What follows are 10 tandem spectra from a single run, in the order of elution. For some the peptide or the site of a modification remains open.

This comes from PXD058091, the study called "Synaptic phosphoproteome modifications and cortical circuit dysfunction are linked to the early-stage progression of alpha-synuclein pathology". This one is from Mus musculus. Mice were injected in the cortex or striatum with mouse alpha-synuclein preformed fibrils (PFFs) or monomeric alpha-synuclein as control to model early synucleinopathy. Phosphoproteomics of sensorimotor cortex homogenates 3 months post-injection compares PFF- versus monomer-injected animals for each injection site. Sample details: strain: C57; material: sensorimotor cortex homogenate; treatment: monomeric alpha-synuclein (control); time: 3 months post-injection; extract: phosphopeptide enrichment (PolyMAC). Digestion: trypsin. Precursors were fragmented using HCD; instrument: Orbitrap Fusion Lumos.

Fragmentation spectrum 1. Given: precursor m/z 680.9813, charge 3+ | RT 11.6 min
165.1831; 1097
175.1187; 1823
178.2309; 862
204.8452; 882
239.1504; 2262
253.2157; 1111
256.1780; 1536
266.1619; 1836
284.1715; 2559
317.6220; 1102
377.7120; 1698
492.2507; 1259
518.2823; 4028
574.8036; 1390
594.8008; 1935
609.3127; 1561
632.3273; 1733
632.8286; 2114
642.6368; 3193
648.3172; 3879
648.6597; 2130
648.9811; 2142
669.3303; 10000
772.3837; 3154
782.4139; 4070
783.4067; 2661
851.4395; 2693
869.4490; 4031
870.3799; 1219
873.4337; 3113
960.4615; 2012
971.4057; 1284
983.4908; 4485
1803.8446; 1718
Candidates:
* VRPNSDLSNSTGQS[Phospho]PHHK (prob. 0.98)
Chemical formula: C80H130N29O32P | Intensity explained: 65% | Taxon: Mus musculus
What each peak is: 239.15 is b2-NH3 | 256.18 is b2 | 266.16 is y2-H2O | 284.17 is y2 | 492.25 is b9++ | 518.28 is y4 | 648.32 is parent-H3PO4+++ | 669.33 is b6 | 772.38 is y7-H3PO4 | 782.41 is b7 | 851.44 is b8-H2O | 869.45 is b8 | 870.38 is b16-H2O++ | 873.43 is y8-H3PO4 | 960.46 is y9-H3PO4 | 971.41 is y8 | 983.49 is b9

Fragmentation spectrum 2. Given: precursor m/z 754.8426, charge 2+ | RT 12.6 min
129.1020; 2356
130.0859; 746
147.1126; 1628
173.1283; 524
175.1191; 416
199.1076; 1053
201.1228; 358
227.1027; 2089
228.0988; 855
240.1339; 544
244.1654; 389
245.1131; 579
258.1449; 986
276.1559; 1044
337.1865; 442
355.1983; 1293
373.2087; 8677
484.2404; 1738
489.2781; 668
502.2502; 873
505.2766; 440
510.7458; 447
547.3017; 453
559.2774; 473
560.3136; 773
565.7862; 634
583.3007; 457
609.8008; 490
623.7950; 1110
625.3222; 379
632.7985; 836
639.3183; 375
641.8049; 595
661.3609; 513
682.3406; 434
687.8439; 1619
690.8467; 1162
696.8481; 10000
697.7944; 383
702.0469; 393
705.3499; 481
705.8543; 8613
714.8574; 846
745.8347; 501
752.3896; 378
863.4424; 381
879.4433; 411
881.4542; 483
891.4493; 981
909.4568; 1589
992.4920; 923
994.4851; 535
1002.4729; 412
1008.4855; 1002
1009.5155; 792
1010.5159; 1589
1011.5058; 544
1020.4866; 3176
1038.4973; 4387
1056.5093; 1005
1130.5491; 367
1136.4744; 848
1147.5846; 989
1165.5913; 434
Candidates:
* GSTSS[Phospho]TRLHEPEK (prob. 0.60)
* GSTS[Phospho]STRLHEPEK (prob. 0.30)
Same sequence; the site is what is uncertain.
What each peak is, taking the likeliest candidate: 129.10 is y1-H2O | 130.09 is y1-NH3 | 147.11 is y1 | 199.11 is EP-CO internal | 227.10 is EP internal | 228.10 is b3-H2O | 258.14 is y2-H2O | 276.16 is y2 | 355.20 is y3-H2O | 373.21 is y3 | 484.24 is y4-H2O | 502.25 is y4 | 505.28 is y8++ | 583.30 is y10-H3PO4++ | 632.80 is b12-H3PO4++ | 639.32 is y5 | 705.85 is parent-H3PO4++ | 745.83 is parent-H2O++ | 752.39 is y6 | 909.46 is b9-H3PO4 | 1038.50 is b10-H3PO4 | 1136.47 is b10 | 1165.59 is y10-H3PO4

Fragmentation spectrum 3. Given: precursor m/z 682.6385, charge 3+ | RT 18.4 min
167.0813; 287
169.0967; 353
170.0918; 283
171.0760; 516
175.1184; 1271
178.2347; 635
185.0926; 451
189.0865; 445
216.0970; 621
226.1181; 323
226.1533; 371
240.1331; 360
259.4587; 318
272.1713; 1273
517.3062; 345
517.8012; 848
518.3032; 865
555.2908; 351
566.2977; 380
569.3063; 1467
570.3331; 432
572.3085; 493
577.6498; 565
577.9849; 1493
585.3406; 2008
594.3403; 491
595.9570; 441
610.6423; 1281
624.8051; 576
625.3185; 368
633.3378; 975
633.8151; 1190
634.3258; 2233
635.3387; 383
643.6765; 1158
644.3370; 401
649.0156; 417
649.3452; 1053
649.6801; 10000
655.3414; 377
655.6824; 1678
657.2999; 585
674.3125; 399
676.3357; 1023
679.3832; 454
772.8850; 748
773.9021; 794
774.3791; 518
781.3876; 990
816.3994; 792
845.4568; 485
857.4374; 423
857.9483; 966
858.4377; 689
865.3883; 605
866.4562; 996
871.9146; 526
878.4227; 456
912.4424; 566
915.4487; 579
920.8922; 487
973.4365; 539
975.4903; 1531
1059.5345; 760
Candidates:
* STQSGSERAS[Phospho]PPPDAPEPR (prob. 0.85)
* STQSGS[Phospho]ERASPPPDAPEPR (prob. 0.10)
Same sequence; the site is what is uncertain.
Chemical formula: C80H129N26O35P | Intensity explained: 20% | Taxon: Mus musculus
What each peak is, taking the likeliest candidate: 171.08 is b2-H2O | 175.12 is y1 | 189.09 is b2 | 272.17 is y2 | 569.31 is y5 | 772.89 is y15-H3PO4++ | 781.39 is y7 | 816.40 is y16-H3PO4++ | 865.39 is y16++ | 878.42 is y8 | 920.89 is y17-NH3++ | 973.44 is b10-H3PO4 | 975.49 is y9

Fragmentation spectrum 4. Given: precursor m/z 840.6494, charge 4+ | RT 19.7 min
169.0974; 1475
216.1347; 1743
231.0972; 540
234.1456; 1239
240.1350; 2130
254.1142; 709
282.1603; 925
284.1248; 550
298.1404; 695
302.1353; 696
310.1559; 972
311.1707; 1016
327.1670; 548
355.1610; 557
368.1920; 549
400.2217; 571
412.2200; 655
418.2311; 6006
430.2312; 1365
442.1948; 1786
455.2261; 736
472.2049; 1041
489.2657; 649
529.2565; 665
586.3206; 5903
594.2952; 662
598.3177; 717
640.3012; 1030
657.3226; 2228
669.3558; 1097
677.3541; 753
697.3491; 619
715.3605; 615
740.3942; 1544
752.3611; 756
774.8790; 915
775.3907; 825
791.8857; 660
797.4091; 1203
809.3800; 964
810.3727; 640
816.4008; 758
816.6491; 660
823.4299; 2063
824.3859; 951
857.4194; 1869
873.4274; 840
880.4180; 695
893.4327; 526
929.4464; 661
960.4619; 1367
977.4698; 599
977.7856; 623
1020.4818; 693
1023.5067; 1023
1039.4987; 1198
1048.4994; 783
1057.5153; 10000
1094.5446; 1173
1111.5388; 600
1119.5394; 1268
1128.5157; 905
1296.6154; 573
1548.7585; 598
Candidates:
* KTEAPAAAGPEAKS[Phospho]DAAPAASDSKPSSAEPAPSSK (prob. 0.98)
Chemical formula: C137H224N39O57P | Intensity explained: 70% | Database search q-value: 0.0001 | Taxon: Mus musculus
What each peak is: 169.10 is AP internal | 216.13 is y2-H2O | 231.10 is TE internal | 234.15 is y2 | 240.14 is APA internal | 284.12 is GPE internal | 298.14 is EAP internal | 302.14 is TEA internal | 311.17 is APAA internal | 327.17 is PAAS internal | 355.16 is AGPE internal | 368.19 is PAAAG internal | 400.22 is y4-H2O | 412.22 is b4-H2O | 418.23 is y4 | 430.23 is b4 | 442.19 is PAASD internal | 472.20 is PSSAE internal | 489.27 is y5 | 529.26 is y11++ | 586.32 is y6 | 598.32 is b6 | 669.36 is b7 | 697.35 is y7-H2O | 715.36 is y7 | 740.39 is b8 | 774.88 is b17-H3PO4++ | 797.41 is b9 | 857.42 is y18++ | 873.43 is y9 | 960.46 is y10 | 1020.48 is y22-H3PO4++ | 1023.51 is b11 | 1039.50 is y11-H2O | 1057.52 is y11 | 1094.54 is b12 | 1548.76 is b17-H3PO4

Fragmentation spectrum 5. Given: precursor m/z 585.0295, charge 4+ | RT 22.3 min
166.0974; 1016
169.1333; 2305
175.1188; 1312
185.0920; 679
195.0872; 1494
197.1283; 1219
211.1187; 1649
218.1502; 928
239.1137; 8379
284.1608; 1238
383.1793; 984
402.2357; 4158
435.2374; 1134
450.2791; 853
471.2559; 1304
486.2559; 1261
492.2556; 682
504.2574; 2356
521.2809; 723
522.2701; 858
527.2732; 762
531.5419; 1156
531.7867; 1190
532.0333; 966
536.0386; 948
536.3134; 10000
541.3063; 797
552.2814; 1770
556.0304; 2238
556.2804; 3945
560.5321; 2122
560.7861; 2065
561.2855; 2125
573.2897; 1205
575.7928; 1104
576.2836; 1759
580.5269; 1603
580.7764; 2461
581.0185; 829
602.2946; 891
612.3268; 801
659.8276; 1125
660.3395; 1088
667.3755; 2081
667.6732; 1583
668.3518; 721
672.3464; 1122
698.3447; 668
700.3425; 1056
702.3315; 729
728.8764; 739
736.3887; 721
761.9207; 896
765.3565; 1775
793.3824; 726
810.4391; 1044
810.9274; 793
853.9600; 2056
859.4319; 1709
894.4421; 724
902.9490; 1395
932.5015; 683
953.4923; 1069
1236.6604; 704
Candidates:
* HTPVSPSSKNEKLS[Phospho]PVS[Phospho]PSAK (prob. 0.90)
Chemical formula: C94H159N27O38P2 | Intensity explained: 41% | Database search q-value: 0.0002 | Taxon: Mus musculus
What each peak is: 211.12 is a2 | 218.15 is y2 | 239.11 is b2 | 284.16 is PVS internal | 383.18 is y7++ | 402.24 is y4 | 435.24 is b4 | 471.26 is y5-H3PO4 | 504.26 is b5-H2O | 522.27 is b5 | 560.53 is parent-H3PO4++++ | 560.79 is parent-H3PO4++++ isotope | 580.53 is parent-H2O++++ | 580.78 is parent-NH3++++ | 659.83 is y12-H3PO4++ | 667.38 is y7-H3PO4 | 700.34 is y19+++ | 765.36 is y7 | 793.38 is b8 | 859.43 is y16-H3PO4++ | 902.95 is y17-H3PO4++

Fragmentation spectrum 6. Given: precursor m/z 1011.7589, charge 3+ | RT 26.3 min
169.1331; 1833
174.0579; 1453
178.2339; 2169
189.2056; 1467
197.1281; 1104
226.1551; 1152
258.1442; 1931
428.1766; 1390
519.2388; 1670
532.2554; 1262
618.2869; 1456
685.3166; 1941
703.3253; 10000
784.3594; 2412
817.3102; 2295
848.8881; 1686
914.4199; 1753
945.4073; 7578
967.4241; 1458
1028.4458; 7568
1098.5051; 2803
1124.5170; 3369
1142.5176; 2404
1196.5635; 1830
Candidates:
* [Acetyl]-MEEGGRDKT[Phospho]PVQSQQPSATT[Phospho]PSGADEK (prob. 0.45)
* [Acetyl]-MEEGGRDKT[Phospho]PVQSQQPS[Phospho]ATTPSGADEK (prob. 0.20)
* [Acetyl]-MEEGGRDKT[Phospho]PVQSQQPSAT[Phospho]TPSGADEK (prob. 0.10)
* [Acetyl]-MEEGGRDKTPVQS[Phospho]QQPSATT[Phospho]PSGADEK (prob. 0.05)
Same sequence; the site is what is uncertain.
Taxon: Mus musculus
What each peak is, taking the likeliest candidate: 169.13 is PV-CO internal | 174.06 is b1 | 197.13 is PV internal | 258.14 is y2-H2O | 428.18 is PSGAD internal | 519.24 is y5 | 685.32 is y7-H2O | 703.33 is y7 | 784.36 is b14-H3PO4++ | 817.31 is b7 | 945.41 is b8 | 1028.45 is b9-H3PO4

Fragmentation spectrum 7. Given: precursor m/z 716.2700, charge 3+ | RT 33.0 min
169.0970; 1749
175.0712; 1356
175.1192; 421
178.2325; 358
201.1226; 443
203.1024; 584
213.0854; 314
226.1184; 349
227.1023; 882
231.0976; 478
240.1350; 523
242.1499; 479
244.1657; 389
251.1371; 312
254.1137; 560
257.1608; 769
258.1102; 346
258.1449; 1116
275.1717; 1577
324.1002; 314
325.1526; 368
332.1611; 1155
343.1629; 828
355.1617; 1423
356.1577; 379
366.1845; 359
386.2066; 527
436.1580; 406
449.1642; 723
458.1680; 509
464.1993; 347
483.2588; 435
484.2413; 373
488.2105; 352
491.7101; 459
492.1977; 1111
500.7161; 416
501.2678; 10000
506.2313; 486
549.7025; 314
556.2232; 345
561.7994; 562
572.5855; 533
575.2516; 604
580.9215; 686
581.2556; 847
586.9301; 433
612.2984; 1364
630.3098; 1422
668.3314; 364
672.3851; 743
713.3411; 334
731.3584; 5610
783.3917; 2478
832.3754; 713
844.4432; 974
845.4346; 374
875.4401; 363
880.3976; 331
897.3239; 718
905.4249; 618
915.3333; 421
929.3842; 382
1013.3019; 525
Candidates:
* SSPAYC[Carbamidomethyl]TS[Phospho]S[Phospho]SDITEPEQK (prob. 0.20)
* SSPAYC[Carbamidomethyl]TS[Phospho]SS[Phospho]DITEPEQK (prob. 0.20)
* SSPAYC[Carbamidomethyl]TSS[Phospho]S[Phospho]DITEPEQK (prob. 0.15)
* SSPAYC[Carbamidomethyl]T[Phospho]SS[Phospho]SDITEPEQK (prob. 0.10)
Same sequence; the site is what is uncertain.
What each peak is, taking the likeliest candidate: 169.10 is PA internal | 175.07 is b2 | 203.10 is TE-CO internal | 213.09 is TE-H2O internal | 227.10 is EP internal | 231.10 is TE internal | 251.14 is y4++ | 254.11 is b3-H2O | 257.16 is y2-H2O | 258.11 is EQ internal | 258.14 is y2-NH3 | 275.17 is y2 | 324.10 is YC[Carbamidomethyl] internal | 325.15 is b4-H2O | 332.16 is PAY internal | 343.16 is b4 | 355.16 is PEQ internal | 366.18 is y6++ | 386.21 is y3-H2O | 483.26 is y4-H2O | 484.24 is y4-NH3 | 488.21 is b5-H2O | 501.27 is y4 | 506.23 is b5 | 612.30 is y5-H2O | 630.31 is y5 | 713.34 is y6-H2O | 731.36 is y6 | 844.44 is y7

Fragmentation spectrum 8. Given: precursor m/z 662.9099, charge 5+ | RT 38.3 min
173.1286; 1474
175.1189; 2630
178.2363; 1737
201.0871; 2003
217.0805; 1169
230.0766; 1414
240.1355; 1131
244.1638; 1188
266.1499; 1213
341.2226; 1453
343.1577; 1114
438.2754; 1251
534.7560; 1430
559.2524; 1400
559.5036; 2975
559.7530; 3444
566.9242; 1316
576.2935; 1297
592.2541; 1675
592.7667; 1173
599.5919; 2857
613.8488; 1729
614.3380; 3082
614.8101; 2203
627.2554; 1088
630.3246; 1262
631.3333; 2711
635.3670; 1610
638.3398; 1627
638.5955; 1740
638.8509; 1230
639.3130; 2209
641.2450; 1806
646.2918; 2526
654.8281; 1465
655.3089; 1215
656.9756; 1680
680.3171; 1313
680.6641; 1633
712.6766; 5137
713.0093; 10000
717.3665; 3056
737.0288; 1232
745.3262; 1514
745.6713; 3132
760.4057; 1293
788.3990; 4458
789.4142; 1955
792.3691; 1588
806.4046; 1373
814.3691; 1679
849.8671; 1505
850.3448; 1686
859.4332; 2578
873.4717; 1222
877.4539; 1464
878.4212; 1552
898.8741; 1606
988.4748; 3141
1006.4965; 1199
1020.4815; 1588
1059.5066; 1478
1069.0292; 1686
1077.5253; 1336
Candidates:
* ESPRPPAAAEAPAGS[Phospho]DGEDGGRRDFVEAPPPK (prob. 0.90)
Chemical formula: C137H213N42O52P | Intensity explained: 28% | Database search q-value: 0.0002 | Taxon: Mus musculus
What each peak is: 217.08 is b2 | 230.08 is DGG internal | 244.16 is y2 | 266.15 is PPA internal | 341.22 is y3 | 343.16 is AAAE internal | 438.28 is y4 | 576.29 is y16+++ | 614.81 is b13-NH3++ | 638.34 is y6 | 717.37 is b7-H2O | 745.33 is y21+++ | 788.40 is b8-H2O | 806.40 is b8 | 859.43 is b9-H2O | 877.45 is b9 | 988.47 is b10-H2O | 1006.50 is b10 | 1059.51 is b11-H2O | 1077.53 is b11

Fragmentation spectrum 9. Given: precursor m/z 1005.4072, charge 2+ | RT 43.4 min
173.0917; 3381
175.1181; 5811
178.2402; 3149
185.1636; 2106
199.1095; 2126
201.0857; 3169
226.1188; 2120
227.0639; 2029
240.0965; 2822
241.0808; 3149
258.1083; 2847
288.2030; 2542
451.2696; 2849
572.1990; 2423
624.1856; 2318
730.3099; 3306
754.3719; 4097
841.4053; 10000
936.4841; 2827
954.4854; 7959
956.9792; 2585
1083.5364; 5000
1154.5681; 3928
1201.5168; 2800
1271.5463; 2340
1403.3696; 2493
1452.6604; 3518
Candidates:
* DSQENS[Phospho]DAELSSSEYIR (prob. 0.95)
Chemical formula: C77H121N22O39P | Intensity explained: 65% | Taxon: Mus musculus
What each peak is: 173.09 is AE-CO internal | 175.12 is y1 | 201.09 is AE internal | 240.10 is QE-H2O internal | 258.11 is QE internal | 288.20 is y2 | 451.27 is y3 | 754.37 is y6 | 841.41 is y7 | 936.48 is y8-H2O | 954.49 is y8 | 1083.54 is y9 | 1154.57 is y10 | 1452.66 is y13-H3PO4

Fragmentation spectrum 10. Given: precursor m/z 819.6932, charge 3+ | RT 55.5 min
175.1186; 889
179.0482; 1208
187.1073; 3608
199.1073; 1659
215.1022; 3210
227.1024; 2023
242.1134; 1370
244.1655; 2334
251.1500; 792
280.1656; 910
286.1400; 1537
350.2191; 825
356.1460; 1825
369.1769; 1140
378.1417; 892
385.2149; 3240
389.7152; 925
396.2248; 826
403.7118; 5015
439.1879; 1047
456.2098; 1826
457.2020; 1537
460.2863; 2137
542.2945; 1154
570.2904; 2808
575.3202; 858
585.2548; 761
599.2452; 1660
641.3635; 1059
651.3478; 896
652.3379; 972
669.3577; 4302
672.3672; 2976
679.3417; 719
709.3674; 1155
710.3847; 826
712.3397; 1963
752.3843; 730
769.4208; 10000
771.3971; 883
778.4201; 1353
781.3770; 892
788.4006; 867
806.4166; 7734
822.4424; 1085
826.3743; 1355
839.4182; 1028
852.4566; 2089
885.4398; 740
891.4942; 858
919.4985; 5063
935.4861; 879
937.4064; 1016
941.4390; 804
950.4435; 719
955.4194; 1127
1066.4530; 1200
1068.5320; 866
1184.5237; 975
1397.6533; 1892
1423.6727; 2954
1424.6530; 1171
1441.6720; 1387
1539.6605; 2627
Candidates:
* DVATSPIS[Phospho]PTENNTT[Phospho]PPDALTR (prob. 0.30)
* DVATSPISPT[Phospho]ENNTT[Phospho]PPDALTR (prob. 0.20)
* DVATS[Phospho]PISPTENNTT[Phospho]PPDALTR (prob. 0.15)
* DVATSPISPTENNT[Phospho]T[Phospho]PPDALTR (prob. 0.10)
Same sequence; the site is what is uncertain.
What each peak is, taking the likeliest candidate: 175.12 is y1 | 187.11 is a2 | 215.10 is b2 | 286.14 is b3 | 369.18 is b4-H2O | 378.14 is PIS[Phospho] internal | 385.21 is y7++ | 456.21 is b5-H2O | 460.29 is y4 | 575.32 is y5 | 672.37 is y6 | 752.38 is y7-NH3 | 769.42 is y7 | 852.46 is y8-H3PO4 | 950.44 is y8